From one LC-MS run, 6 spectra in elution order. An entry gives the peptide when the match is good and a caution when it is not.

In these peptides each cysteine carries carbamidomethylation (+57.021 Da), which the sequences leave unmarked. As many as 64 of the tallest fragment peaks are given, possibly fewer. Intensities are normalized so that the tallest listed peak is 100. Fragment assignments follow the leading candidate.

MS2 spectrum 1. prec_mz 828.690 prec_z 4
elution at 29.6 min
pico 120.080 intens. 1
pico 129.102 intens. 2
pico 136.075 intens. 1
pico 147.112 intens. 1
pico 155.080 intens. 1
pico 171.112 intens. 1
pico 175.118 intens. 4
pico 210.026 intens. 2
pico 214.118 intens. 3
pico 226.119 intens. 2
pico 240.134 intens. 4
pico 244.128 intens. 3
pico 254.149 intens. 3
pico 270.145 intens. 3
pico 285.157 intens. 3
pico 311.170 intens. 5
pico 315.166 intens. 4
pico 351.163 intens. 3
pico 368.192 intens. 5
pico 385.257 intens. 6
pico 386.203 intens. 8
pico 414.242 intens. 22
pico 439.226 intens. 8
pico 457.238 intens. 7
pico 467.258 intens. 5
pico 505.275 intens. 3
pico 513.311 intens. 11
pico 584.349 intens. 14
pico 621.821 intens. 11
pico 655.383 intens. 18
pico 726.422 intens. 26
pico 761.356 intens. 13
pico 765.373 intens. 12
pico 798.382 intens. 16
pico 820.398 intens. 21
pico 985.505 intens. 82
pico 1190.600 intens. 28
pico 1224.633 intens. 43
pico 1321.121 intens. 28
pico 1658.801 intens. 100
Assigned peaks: 175.118 -> y1+ +R; 414.242 -> y4+ +PAA; 513.311 -> y5+ +V; 584.349 -> y6+ +A; 655.383 -> y7+ +A; 726.422 -> y8+ +A; 985.505 -> y11+ +GSD; 1224.633 -> y14+ +PAA; 244.128 -> b3+ +TAA; 315.166 -> b4+ +A; 386.203 -> b5+ +A; 457.238 -> b6+ +A; 155.080 -> b2-H2O+; 226.119 -> b3-H2O+; 368.192 -> b5-H2O+; 439.226 -> b6-H2O+; 171.112 -> int AV; 214.118 -> int AAA; 240.134 -> int APA; 254.149 -> int PGV; 285.157 -> int AAAA
Possible sequences:
1. TAAAAAVGSGAAAKPAPAGITPGVEPAAGSDAAAVPAAR [90%]

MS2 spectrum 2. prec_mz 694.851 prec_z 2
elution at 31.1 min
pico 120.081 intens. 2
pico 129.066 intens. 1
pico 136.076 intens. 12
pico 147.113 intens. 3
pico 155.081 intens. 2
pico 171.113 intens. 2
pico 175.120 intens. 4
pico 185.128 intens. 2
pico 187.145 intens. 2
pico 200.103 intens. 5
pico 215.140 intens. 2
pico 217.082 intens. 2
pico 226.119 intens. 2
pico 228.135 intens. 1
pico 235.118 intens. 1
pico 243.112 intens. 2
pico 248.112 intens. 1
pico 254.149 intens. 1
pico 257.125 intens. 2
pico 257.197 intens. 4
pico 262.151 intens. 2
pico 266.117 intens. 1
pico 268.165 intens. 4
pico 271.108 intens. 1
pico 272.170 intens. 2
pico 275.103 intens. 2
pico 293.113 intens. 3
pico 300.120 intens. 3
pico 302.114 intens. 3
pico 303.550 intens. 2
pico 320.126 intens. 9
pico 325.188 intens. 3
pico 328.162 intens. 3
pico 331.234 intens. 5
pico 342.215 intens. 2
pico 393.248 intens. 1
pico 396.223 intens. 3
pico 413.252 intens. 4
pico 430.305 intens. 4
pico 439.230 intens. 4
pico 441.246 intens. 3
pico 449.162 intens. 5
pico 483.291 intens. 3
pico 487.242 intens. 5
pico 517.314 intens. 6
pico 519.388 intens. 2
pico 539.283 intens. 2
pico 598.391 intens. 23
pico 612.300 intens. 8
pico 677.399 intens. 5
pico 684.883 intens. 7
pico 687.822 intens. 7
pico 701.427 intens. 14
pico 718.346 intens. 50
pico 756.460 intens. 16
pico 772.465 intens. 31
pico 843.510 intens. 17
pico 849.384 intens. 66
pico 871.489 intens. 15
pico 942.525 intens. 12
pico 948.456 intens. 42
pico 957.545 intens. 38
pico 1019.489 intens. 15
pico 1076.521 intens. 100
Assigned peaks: 175.120 -> y1+ +R; 262.151 -> y2+ +S; 718.346 -> y8+; 849.384 -> y9+ +M; 948.456 -> y10+ +V; 1019.489 -> y11+ +A; 1076.521 -> y12+ +G; 129.066 -> b2+ +GA; 200.103 -> b3+ +A; 441.246 -> b6+ +LGA; 413.252 -> a6+; 171.113 -> int LG; 185.128 -> int AL; 217.082 -> int ES; 228.135 -> int GAV
Possible sequences:
1. GAALGAVMGAAAGESR [99%]

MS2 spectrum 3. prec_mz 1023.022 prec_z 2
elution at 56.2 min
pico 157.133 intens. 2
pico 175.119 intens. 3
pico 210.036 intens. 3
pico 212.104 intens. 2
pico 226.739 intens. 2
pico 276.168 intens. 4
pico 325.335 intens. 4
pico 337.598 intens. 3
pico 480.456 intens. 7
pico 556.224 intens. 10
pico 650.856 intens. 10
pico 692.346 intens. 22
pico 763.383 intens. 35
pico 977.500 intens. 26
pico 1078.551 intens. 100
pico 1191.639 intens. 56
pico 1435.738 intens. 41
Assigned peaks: 175.119 -> y1+ +R; 692.346 -> y8+; 763.383 -> y9+ +A; 977.500 -> y11+ +TL; 1078.551 -> y12+ +T; 1191.639 -> y13+ +I; 157.133 -> a2+
Possible sequences:
1. ALNPNTNEITTLAGGGAAGFR [90%]

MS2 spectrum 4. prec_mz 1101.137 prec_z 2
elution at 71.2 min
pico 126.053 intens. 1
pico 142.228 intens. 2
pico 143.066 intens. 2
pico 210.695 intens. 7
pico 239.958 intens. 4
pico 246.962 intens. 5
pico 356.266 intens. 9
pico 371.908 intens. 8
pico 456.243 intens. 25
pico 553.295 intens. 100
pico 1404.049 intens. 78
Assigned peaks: 456.243 -> y5+; 553.295 -> y6+ +P
Possible sequences:
1. ALLAAPAAPAPVAPAPVAVPPPATA [60%]
2. something else [40%]

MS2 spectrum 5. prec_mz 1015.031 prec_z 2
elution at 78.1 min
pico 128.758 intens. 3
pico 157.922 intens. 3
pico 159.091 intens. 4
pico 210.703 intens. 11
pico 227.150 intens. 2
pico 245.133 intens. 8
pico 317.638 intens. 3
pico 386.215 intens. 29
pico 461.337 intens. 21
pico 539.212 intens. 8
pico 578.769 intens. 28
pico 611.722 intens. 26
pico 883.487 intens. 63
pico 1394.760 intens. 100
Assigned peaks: 386.215 -> y4+; 883.487 -> y9+; 245.133 -> b2+ +ML
Possible sequences:
1. MLFQVDQGLNPSISLPGGR [60%]
2. something else [40%]

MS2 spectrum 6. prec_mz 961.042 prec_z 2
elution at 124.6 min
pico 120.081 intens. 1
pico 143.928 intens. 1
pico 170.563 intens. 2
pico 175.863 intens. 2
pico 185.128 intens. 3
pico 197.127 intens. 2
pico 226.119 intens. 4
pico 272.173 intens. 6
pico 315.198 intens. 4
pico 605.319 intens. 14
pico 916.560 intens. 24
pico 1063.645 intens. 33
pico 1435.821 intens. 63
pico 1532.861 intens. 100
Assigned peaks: 272.173 -> y2+ +PR; 916.560 -> y8+; 1063.645 -> y9+ +F; 1435.821 -> y12+ +PQF; 1532.861 -> y13+ +P; 185.128 -> b2+ +AL; 226.119 -> int PQ; 120.081 -> imm. F
Possible sequences:
1. ALGFPPQFFTVLFAIPR [90%]

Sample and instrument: The sample analysed here came from Chlamydomonas reinhardtii. The study examines how UV-B exposure changes the proteome of the green alga Chlamydomonas reinhardtii, with attention to photoprotection and light-harvesting complex proteins. Cells were exposed to UV-B or kept under a UV-B-blocking filter, both under dim white light, for 16 h, in three biological replicates each. Sample conditions: material: cells, membrane-enriched pellet; treatment: UV-B; time: 16 h; medium: High Salt Medium. Protease: trypsin. Instrument | Q Exactive HF.